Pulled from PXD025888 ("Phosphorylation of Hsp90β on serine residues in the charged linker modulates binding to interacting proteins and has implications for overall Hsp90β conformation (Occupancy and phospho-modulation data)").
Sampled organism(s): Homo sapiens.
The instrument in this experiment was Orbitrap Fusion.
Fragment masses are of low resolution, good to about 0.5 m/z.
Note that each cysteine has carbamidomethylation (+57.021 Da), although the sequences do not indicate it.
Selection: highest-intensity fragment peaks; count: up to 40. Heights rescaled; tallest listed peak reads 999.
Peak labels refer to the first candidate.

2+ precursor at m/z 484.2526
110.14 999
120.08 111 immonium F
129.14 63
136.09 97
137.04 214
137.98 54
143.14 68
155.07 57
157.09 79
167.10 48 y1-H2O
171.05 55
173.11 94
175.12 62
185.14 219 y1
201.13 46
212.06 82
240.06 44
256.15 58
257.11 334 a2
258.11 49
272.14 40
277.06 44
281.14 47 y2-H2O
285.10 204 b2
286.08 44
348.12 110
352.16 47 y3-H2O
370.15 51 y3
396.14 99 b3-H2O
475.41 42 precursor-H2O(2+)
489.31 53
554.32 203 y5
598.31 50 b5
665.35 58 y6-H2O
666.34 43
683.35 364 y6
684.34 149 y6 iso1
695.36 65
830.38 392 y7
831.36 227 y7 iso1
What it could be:
1. HFEALANR(+10): 99%
Modifications: a heavy SILAC label on R8 | Elemental formula: C36[13C]6H64N10[15N]4O12 | Error: -0.4 ppm | Matched intensity: 51% | Cleavages seen: 5 of 7 | Taxon: Homo sapiens | Observed mass: 966.491 Da | Stretches of unproven order: A4-L5, A6-N7